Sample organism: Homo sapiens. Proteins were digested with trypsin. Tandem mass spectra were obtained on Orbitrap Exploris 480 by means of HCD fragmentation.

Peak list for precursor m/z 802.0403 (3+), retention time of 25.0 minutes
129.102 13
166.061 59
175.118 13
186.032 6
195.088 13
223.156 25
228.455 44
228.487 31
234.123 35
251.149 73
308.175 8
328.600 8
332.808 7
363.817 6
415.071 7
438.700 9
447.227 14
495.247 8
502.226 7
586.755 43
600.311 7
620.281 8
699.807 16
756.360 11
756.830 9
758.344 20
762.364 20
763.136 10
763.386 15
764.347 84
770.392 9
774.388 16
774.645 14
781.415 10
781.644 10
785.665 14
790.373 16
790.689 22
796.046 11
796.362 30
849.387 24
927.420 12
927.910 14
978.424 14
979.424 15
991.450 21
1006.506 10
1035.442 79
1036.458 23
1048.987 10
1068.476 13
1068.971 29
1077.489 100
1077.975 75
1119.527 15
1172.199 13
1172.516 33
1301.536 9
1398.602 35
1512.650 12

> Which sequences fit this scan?
IHGDKNVQNPEHGESWESQGR
Probability: 99%

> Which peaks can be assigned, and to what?
m/z 175.118: y1+
m/z 195.088: internal HG
m/z 223.156: a2+
m/z 251.149: b2+
m/z 308.175: b3+
m/z 447.227: y4+
m/z 495.247: b9-NH3++
m/z 586.755: y10++
m/z 699.807: y12++
m/z 756.830: y13++
m/z 762.364: y6+
m/z 764.347: y20+++
m/z 796.046: precursor-H2O+++
m/z 796.362: precursor-NH3+++
m/z 849.387: y7+
m/z 927.420: y16++
m/z 978.424: y8+
m/z 979.424: b17++
m/z 991.450: y17++
m/z 1006.506: b9+
m/z 1035.442: y9+
m/z 1048.987: y18++
m/z 1068.476: y19-H2O++
m/z 1068.971: y19-NH3++
m/z 1077.489: y19++
m/z 1077.975: b19-H2O++
m/z 1172.516: y10+
m/z 1301.536: y11+
m/z 1398.602: y12+
m/z 1512.650: y13+